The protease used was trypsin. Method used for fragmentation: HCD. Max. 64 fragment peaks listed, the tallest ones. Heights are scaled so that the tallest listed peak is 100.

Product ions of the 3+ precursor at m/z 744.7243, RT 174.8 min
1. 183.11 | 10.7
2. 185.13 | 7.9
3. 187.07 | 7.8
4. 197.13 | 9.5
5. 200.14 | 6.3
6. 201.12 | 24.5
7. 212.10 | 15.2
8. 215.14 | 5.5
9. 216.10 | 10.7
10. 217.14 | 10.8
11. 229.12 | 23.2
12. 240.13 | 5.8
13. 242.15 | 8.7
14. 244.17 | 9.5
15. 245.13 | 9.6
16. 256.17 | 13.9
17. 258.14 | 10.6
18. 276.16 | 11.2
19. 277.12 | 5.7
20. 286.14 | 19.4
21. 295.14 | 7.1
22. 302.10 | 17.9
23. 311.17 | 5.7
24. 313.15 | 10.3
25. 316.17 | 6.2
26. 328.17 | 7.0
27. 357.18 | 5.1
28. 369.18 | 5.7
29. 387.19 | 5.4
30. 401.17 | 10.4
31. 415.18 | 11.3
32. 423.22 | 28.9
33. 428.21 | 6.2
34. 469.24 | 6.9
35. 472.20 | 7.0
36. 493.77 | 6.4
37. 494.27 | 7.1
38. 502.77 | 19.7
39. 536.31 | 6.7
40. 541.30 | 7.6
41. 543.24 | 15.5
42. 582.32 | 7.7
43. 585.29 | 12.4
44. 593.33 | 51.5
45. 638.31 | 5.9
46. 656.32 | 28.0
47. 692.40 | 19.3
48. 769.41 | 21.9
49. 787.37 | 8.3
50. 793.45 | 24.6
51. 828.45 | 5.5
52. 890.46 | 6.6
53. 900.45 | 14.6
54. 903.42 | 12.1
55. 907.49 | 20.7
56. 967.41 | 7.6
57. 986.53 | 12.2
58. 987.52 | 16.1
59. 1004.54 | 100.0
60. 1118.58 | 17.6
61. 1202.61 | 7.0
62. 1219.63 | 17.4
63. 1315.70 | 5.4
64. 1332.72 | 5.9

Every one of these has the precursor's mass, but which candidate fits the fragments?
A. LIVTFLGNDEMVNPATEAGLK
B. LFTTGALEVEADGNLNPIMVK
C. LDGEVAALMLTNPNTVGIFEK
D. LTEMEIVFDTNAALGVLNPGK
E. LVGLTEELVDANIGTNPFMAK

C, LDGEVAALMLTNPNTVGIFEK.

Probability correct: 0.99
Peak identities:
185.13,int(AL)
187.07,int(GE)
197.13,int(LT-H2O)
201.12,a2
212.10,int(NP)
215.14,int(LT)
216.10,int(TN)
217.14,int(LM-CO)
229.12,b2
242.15,int(VAA)
245.13,int(LM)
256.17,int(AAL)
258.14,a3
276.16,y2
277.12,int(FE)
286.14,b3
295.14,int(TNP-H2O)
302.10,int(DGE)
313.15,int(TNP)
316.17,int(ALM)
357.18,int(GEVA)
387.19,a4
401.17,int(DGEV)
415.18,b4
423.22,y3
469.24,int(PNTVG)
493.77,y9-H2O^2
494.27,y9-NH3^2
502.77,y9^2
536.31,y4
582.32,int(PNTVGI)
585.29,b6
593.33,y5
638.31,b7-H2O
656.32,b7
692.40,y6
769.41,b8
793.45,y7
890.46,y8-NH3
900.45,b9
907.49,y8
986.53,y9-H2O
987.52,y9-NH3
1004.54,y9
1118.58,y10
1202.61,y11-NH3
1219.63,y11
1315.70,y12-NH3
1332.72,y12